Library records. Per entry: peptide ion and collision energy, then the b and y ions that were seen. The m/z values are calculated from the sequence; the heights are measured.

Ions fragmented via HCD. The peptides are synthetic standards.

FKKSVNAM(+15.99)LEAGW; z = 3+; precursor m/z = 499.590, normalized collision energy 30
205.10 100 y1
262.12 62 y2
276.17 9 b2
333.16 5 y3
388.23 2 b7^2
404.27 2 b3
461.74 16 b8^2
518.29 20 b9^2
582.81 26 b10^2
618.33 14 b11^2
646.84 21 b12^2
704.41 2 b6
775.45 3 b7
793.35 14 y7
922.48 5 b8
1035.57 2 b9

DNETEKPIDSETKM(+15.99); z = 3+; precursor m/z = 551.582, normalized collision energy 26
166.05 7 y1
230.08 45 b2
294.15 4 y2
306.14 11 y5^2
359.12 19 b3
363.65 8 y6^2
395.20 20 y3
407.68 2 b7^2
460.17 4 b4
464.22 1 b8^2
468.72 14 y8^2
521.74 3 b9^2
524.24 12 y4
532.77 23 y9^2
589.21 3 b5
597.29 36 y10^2
611.27 30 y5
647.81 100 y11^2
712.33 78 y12^2
717.30 3 b6
726.30 30 y6
839.38 3 y7
927.44 2 b8
936.43 18 y8
1042.47 2 b9

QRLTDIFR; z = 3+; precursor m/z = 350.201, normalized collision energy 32
175.12 100 y1
285.17 13 b2
322.19 59 y2
435.27 32 y3
460.77 14 y7^2
550.30 20 y4
614.33 16 b5
651.35 10 y5
764.43 5 y6

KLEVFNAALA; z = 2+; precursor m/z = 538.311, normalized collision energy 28
203.14 36 y2
274.18 1 y3
366.21 8 b6^2
371.23 2 b3
401.73 33 b7^2
437.25 11 b8^2
470.30 4 b4
617.37 3 b5
731.41 12 b6
802.45 37 b7
873.48 100 b8
986.57 5 b9

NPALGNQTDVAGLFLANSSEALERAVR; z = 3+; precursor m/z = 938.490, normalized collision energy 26
175.12 5 y1
212.10 42 b2
283.14 40 b3
396.22 24 b4
407.75 1 y7^2
453.25 6 b5
567.29 4 b6
616.32 1 y11^2
651.84 3 y12^2
695.35 4 b7
708.38 1 y13^2
781.92 5 y14^2
796.39 1 b8
838.46 3 y15^2
866.97 13 y16^2
902.49 15 y17^2
911.42 1 b9
952.02 14 y18^2
1009.54 17 y19^2
1060.06 26 y20^2
1124.09 17 y21^2
1181.11 18 y22^2
1209.62 100 y23^2
1266.16 44 y24^2
1301.68 8 y25^2
1302.68 9 y12

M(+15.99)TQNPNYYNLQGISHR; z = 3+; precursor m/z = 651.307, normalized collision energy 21
249.09 22 b2
377.15 17 b3
399.21 11 y3
491.19 22 b4
544.29 6 y9^2
569.32 22 y5
697.37 17 y6
731.37 100 y12^2
788.39 56 y13^2
852.42 44 y14^2
865.35 6 b7
902.94 11 y15^2
924.50 6 y8

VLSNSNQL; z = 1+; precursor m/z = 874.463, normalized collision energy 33
213.16 100 b2
260.16 67 y2
300.19 38 b3
374.20 29 y3
501.27 48 b5
615.31 22 b6
743.37 25 b7

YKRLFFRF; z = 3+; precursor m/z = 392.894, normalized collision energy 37
166.09 71 y1
322.19 34 y2
365.21 11 y5^2
443.26 30 y6^2
469.26 47 y3
507.31 100 y7^2
616.32 23 y4
729.41 26 y5

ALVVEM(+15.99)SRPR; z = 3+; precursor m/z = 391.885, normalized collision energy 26
185.13 16 b2
272.17 2 y2
284.20 2 b3
331.67 3 y5^2
396.20 11 y6^2
445.73 44 y7^2
495.26 100 y8^2
551.81 5 y9^2

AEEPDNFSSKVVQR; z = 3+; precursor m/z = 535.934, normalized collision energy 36
175.12 25 y1
201.09 100 b2
303.18 22 y2
315.21 3 y5^2
330.13 5 b3
358.72 4 y6^2
402.25 62 y3
475.77 14 y8^2
501.31 47 y4
532.80 36 y9^2
590.31 32 y10^2
629.41 21 y5
638.84 81 y11^2
703.36 3 y12^2
716.44 39 y6
803.47 84 y7
950.54 28 y8
1064.58 17 y9
1179.61 15 y10

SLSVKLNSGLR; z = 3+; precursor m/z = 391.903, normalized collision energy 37
175.12 25 y1
201.12 13 b2
288.16 1 b3
288.20 2 y2
345.22 9 y3
394.24 22 y7^2
432.26 21 y4
443.78 1 y8^2
487.29 2 y9^2
546.30 69 y5
659.38 100 y6
787.48 47 y7

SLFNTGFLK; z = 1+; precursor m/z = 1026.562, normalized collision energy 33
147.11 34 y1
201.12 47 b2
260.20 54 y2
348.19 27 b3
407.27 57 y3
462.23 14 b4
464.29 100 y4
563.28 20 b5
565.33 97 y5
620.30 23 b6
679.38 60 y6
767.37 15 b7
826.45 55 y7